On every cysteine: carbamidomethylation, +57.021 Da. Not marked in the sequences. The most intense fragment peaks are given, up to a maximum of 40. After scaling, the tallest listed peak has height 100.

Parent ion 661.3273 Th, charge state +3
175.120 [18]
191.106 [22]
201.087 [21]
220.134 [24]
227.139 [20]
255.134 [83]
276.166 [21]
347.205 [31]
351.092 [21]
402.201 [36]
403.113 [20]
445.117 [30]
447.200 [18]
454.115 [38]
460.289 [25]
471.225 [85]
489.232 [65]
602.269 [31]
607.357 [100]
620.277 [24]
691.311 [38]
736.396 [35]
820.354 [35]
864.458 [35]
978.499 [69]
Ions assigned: y1 at 175.120 | AE internal at 201.087 | a2 at 227.139 | b2 at 255.134 | y2 at 276.166 | y3 at 347.205 | b3 at 402.201 | y4 at 460.289 | b4-H2O at 471.225 | b4 at 489.232 | b5-H2O at 602.269 | y5 at 607.357 | b5 at 620.277 | b6 at 691.311 | y6 at 736.396 | b7 at 820.354 | y7 at 864.458 | y8 at 978.499
Shortlist:
1) (+26.02)-LDFSMAEALNQEFLATR, 90%
Monoisotopic mass: 1980.9615 Da
Precursor error: -0.7 ppm
Explained intensity: 82%
Precursor neutral mass: 1980.960 Da

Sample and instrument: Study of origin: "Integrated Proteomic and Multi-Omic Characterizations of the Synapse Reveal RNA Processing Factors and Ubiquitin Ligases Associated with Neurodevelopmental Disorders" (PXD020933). The study's record names Homo sapiens and Mus musculus. Experimental condition: strain: hiPSC-derived induced neurons; material: induced neurons; time: 3 weeks; extract: postsynaptic density fraction. Enzyme: trypsin. MS/MS on Q Exactive, fragmentation by HCD.